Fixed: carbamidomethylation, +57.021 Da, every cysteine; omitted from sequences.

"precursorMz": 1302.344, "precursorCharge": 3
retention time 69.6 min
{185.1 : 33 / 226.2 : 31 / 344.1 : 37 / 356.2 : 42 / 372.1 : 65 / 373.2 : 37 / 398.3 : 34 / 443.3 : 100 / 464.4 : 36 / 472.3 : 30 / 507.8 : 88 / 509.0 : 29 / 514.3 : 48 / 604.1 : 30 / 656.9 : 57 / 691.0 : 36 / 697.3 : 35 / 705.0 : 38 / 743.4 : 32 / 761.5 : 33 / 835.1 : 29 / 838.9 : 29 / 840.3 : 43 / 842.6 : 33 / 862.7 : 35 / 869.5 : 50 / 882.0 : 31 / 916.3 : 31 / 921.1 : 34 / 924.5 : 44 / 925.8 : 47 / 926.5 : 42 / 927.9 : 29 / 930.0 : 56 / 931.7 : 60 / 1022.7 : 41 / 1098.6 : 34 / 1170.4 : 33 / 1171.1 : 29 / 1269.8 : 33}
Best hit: QFIAAQNLGPASGLPTPTSSPSSSSLPSPLSPTPRPFGR
Confidence: uncertain, 60%
Lower-ranked matches: anything else (uncertain, 40%)
Ions assigned: 507.8 -> y9^2, 926.5 -> b19^2, 705.0 -> y13^2, 464.4 -> y8^2, 1170.4 -> y23^2, 761.5 -> y14^2, 472.3 -> b9^2, 927.9 -> y8

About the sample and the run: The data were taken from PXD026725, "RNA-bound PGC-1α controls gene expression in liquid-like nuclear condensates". Derived from Mus musculus. Proteolytic enzyme: trypsin. The fragment scans are low resolution (about ±0.5 m/z).